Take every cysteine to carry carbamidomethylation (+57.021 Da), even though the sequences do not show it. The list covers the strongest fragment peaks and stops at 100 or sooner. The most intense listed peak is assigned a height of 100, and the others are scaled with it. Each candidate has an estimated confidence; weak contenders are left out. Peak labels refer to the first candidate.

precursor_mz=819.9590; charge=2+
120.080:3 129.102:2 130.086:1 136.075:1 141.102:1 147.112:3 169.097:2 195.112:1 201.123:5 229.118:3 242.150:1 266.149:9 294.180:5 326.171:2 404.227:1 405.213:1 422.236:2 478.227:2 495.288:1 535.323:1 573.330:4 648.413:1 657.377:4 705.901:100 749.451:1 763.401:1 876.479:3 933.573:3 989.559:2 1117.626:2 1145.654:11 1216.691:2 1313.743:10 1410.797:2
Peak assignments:
147.112 → y1
294.180 → y2
422.236 → y3
535.323 → y4
749.451 → y6
933.573 → y8
1145.654 → y10
573.330 → y10++
1216.691 → y11
1313.743 → y12
657.377 → y12++
1410.797 → y13
705.901 → y13++
229.118 → b2
326.171 → b3
129.102 → y1-H2O
130.086 → y1-NH3
404.227 → y3-H2O
405.213 → b4-H2O
201.123 → a2
141.102 → internal PA-CO
169.097 → internal PA
195.112 → internal PP
242.150 → internal LQ
266.149 → internal PPA
478.227 → internal PPAPD
120.080 → F immonium
Proposed peptide: DLPPAPDALTLLQFK (prob. 0.99)
Molecular formula: C77H123N17O22
Precursor error: +0.4 ppm
Explained intensity: 94%
Bonds covered: 10 of 14
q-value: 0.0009
Taxon: Marchantia polymorpha
Cleavage: one end was not made by the enzyme
Order not shown by the fragments: D1-L2, P6-D7, A8-L9, T10-L11

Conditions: The sample analysed here came from Marchantia polymorpha. Conditions of this sample: run type: fraction series; material: thallus with rhizoids; pooled conditions: Tak-1, Tak-2, Mpfer-1, Mpmri-1; extract: strong cation exchange fractionation; fraction: SCX fraction 5. The proteins were cleaved with trypsin. Fragment spectra were generated by HCD and measured on Q Exactive Plus.